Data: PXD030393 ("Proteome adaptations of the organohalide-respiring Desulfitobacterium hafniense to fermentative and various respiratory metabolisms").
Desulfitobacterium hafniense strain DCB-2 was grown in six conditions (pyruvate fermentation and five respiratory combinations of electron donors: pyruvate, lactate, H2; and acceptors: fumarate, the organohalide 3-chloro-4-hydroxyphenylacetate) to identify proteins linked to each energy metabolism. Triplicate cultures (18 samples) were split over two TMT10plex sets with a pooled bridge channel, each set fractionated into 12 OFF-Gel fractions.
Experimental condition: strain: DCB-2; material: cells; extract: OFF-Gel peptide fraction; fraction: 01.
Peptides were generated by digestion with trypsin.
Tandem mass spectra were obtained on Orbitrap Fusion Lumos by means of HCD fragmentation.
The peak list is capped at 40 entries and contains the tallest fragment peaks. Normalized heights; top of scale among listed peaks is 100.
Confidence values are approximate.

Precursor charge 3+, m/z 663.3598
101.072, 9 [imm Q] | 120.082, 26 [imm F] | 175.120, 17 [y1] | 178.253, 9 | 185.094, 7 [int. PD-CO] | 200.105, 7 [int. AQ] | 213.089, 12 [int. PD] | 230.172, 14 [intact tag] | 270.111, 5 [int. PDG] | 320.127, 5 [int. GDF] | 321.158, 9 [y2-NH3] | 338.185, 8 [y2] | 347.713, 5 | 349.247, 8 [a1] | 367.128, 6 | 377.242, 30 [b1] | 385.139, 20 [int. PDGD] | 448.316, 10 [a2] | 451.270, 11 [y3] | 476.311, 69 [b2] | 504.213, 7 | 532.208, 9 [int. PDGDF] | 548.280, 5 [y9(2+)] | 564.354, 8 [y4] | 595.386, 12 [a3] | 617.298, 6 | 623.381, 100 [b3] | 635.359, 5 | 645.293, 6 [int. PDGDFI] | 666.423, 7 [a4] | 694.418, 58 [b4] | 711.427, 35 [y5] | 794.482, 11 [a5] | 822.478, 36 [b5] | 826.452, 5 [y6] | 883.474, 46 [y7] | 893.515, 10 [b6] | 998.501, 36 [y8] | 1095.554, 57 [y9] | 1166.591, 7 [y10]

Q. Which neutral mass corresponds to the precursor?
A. (m/z − 1.00728) × 3 = 1987.058 Da.

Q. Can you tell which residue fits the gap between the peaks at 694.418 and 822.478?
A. It works out to 128.060, which fits glutamine (Q) (residue mass 128.059).

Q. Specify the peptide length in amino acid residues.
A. 15 residues in total.

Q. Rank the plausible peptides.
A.
1. [TMT6plex]-FVFAQAPDGDFIIYR, probability 0.99

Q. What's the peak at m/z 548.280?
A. m/z 548.280 is due to y9(2+), that is, the last 9 residues (PDGDFIIYR), charge 2+.

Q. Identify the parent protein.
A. N-acetyltransferase (Dhaf_1571, B8FP96), residues 156 to 170.

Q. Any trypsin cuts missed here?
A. No missed sites.

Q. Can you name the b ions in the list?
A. b1, b2, b3, b4, b5 and b6.